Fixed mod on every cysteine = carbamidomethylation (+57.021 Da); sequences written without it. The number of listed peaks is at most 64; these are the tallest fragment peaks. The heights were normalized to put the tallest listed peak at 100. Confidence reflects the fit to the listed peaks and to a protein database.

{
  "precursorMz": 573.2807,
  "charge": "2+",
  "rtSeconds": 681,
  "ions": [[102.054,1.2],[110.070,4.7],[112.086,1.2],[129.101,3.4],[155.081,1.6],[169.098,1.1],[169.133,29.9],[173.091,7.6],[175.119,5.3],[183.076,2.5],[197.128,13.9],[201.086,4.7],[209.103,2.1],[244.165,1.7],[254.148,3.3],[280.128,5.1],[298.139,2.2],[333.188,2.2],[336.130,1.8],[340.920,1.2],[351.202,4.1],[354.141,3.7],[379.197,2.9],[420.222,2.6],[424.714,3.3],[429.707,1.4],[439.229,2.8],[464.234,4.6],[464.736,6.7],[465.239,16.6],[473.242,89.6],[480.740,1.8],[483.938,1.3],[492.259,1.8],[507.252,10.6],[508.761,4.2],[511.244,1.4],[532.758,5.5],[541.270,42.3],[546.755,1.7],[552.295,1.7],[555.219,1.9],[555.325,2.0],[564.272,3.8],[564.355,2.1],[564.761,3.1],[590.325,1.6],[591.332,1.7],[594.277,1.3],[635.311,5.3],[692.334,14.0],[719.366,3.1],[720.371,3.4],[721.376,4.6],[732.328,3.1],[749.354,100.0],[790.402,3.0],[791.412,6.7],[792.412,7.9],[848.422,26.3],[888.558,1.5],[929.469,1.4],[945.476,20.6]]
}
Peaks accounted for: 175.119 -> y1 +R; 333.188 -> y3 +SA; 420.222 -> y4 +S; 507.252 -> y5 +S; 635.311 -> y6 +Q; 692.334 -> y7 +G; 749.354 -> y8 +G; 848.422 -> y9 +V; 424.714 -> y9++; 945.476 -> y10 +P; 473.242 -> y10++; 508.761 -> y11++ +A; 201.086 -> b2 +EA; 298.139 -> b3 +P; 732.328 -> y8-NH3; 464.234 -> y10-H2O++; 183.076 -> b2-H2O; 280.128 -> b3-H2O; 379.197 -> b4-H2O; 102.054 -> a1; 173.091 -> a2; 564.272 -> prec-H2O++; 564.761 -> prec-NH3++; 169.098 -> int. AP; 169.133 -> int. PV-CO; 197.128 -> int. PV; 254.148 -> int. PVG; 439.229 -> int. PVGGQ; 112.086 -> immonium R-NH3
Possible identities:
1. EAPVGGQSSSAR [secure, 99%]
Mods: none
Formula: C45H76N16O19

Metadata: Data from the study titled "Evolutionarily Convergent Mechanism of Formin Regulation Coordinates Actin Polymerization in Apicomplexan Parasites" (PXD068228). The sample originates from Toxoplasma gondii ME49. Proteins were digested with trypsin. The instrument used was Orbitrap Eclipse.